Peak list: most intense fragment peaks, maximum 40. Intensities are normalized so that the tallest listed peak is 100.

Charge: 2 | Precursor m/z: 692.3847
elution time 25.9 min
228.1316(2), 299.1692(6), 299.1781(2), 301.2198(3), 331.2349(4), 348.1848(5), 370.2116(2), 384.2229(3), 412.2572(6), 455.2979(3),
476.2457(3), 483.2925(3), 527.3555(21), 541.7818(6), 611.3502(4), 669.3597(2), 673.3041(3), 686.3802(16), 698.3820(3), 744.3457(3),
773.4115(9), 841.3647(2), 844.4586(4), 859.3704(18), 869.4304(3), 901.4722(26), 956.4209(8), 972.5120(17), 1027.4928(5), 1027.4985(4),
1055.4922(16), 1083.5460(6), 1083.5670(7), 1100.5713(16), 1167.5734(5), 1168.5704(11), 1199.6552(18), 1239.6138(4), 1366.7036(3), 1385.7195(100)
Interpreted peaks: 348.18 -> y3 | 476.25 -> y4 | 686.38 -> y6 | 773.41 -> y7 | 844.46 -> y8 | 901.47 -> y9 | 972.51 -> y10 | 1100.57 -> y11 | 1199.66 -> y12 | 412.26 -> b4 | 483.29 -> b5 | 611.35 -> b7 | 698.38 -> b8 | 669.36 -> y6-NH3 | 1083.55 -> y11-NH3 | 541.78 -> y11-H2O²⁺ | 455.30 -> a5 | 299.17 -> int. AVQ
Plausible peptides:
* LAVQAGASPIQSNK | 0.99
Precursor error: +2.2 ppm
Bonds covered: 9 of 13
Protein's organism: Caulobacter vibrioides
Likely also present: ADWTNRDPVIAK (2+, m/z 693.36): 331.23 -> y3 | 527.36 -> y5 | 744.35 -> b6 | 859.37 -> b7 | 956.42 -> b8 | 1055.49 -> b9 | 1168.57 -> b10 | 1239.61 -> b11

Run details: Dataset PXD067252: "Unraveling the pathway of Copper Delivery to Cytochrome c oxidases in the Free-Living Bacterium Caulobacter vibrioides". Species of origin: Caulobacter vibrioides NA1000. The sample: strain: NA1000; material: whole cells. Digestion: trypsin. Mass spectrometer: timsTOF Pro.